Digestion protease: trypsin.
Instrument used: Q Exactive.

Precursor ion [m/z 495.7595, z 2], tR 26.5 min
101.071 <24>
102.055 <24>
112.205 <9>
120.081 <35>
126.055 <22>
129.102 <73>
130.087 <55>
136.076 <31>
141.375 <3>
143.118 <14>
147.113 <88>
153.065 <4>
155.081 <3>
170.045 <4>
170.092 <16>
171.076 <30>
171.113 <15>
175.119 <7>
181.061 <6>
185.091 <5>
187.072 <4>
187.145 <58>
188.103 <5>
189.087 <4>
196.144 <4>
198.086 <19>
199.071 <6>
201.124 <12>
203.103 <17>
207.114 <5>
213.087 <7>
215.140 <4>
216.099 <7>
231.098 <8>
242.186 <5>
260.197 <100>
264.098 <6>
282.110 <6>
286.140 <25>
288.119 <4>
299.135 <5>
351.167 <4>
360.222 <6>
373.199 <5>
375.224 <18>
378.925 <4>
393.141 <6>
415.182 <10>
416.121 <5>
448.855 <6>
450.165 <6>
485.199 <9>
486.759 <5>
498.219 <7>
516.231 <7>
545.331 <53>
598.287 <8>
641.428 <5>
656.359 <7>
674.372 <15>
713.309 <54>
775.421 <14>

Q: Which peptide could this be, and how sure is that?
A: QSTEGLDIK [99%]

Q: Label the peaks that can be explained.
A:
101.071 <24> a1
102.055 <24> immonium E
112.205 <9> unassigned
120.081 <35> unassigned
126.055 <22> unassigned
129.102 <73> y1-H2O
130.087 <55> y1-NH3
136.076 <31> unassigned
141.375 <3> unassigned
143.118 <14> int GL-CO
147.113 <88> y1
153.065 <4> unassigned
155.081 <3> unassigned
170.045 <4> unassigned
170.092 <16> unassigned
171.076 <30> int ST-H2O
171.113 <15> int GL
175.119 <7> unassigned
181.061 <6> unassigned
185.091 <5> unassigned
187.072 <4> int EG
187.145 <58> unassigned
188.103 <5> a2
189.087 <4> int ST
196.144 <4> unassigned
198.086 <19> b2-H2O
199.071 <6> b2-NH3
201.124 <12> unassigned
203.103 <17> int TE-CO
207.114 <5> unassigned
213.087 <7> int TE-H2O
215.140 <4> unassigned
216.099 <7> b2
231.098 <8> int TE
242.186 <5> y2-H2O
260.197 <100> y2
264.098 <6> unassigned
282.110 <6> unassigned
286.140 <25> int GLD
288.119 <4> int TEG
299.135 <5> b3-H2O
351.167 <4> unassigned
360.222 <6> unassigned
373.199 <5> unassigned
375.224 <18> y3
378.925 <4> unassigned
393.141 <6> unassigned
415.182 <10> int EGLD
416.121 <5> unassigned
448.855 <6> unassigned
450.165 <6> unassigned
485.199 <9> b5-H2O
486.759 <5> precursor-H2O 2+
498.219 <7> unassigned
516.231 <7> unassigned
545.331 <53> y5
598.287 <8> b6-H2O
641.428 <5> unassigned
656.359 <7> y6-H2O
674.372 <15> y6
713.309 <54> b7-H2O
775.421 <14> y7

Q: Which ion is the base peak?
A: That peak, m/z 260.197, is y2: the last 2 residues (IK), charge 1+.

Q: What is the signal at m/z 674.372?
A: The annotation at m/z 674.372 is y6, which stands for the last 6 residues (EGLDIK), charge 1+.

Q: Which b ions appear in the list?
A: b2.